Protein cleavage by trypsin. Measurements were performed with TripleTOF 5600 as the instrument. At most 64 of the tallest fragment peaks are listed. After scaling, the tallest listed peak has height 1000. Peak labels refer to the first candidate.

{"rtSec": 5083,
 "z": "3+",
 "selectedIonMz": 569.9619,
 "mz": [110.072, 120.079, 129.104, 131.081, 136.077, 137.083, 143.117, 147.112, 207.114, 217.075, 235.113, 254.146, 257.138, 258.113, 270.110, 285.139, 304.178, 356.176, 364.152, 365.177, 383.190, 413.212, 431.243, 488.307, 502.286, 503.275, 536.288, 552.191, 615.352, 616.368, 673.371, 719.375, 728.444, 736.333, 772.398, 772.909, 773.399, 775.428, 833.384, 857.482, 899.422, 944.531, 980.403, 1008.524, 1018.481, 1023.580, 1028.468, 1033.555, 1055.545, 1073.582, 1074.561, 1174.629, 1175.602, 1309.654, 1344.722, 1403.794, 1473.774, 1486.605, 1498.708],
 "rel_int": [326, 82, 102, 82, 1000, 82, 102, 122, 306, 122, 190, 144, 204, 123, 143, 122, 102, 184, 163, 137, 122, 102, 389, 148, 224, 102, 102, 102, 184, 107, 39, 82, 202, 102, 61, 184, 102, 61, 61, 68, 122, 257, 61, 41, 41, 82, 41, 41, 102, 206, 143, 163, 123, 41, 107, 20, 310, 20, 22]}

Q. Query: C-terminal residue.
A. K = lysine.

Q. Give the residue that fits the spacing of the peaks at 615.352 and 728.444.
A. With a residue mass of 113.084, leucine or isoleucine (L/I) matches the gap of 113.092.

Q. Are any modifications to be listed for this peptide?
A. No.

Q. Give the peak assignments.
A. 147.11: y1 +K | 431.24: y3 +HF | 502.29: y4 +A | 615.35: y5 +L | 728.44: y6 +L | 857.48: y7 +E | 944.53: y8 +S | 1073.58: y9 +E | 1174.63: y10 +T | 1344.72: y12 +GL | 1473.77: y13 +E | 772.91: y14^2 +A | 235.11: b2 +YA | 364.15: b3 +E | 980.40: b9 | 129.10: y1-H2O | 1055.55: y9-H2O | 833.38: b8-H2O | 207.11: a2 | 285.14: int(HF) | 356.18: int(AHF) | 110.07: imm H | 120.08: imm F | 136.08: imm Y

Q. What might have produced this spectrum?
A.
  YAEGLTESELLAHFK, 0.90

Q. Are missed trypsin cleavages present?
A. No.

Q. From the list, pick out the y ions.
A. y1, y3, y4, y5, y6, y7, y8, y9, y10, y12, y13 and y14.

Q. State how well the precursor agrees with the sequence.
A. Taking 569.9578 as the calculated m/z, the error equals +7.2 ppm.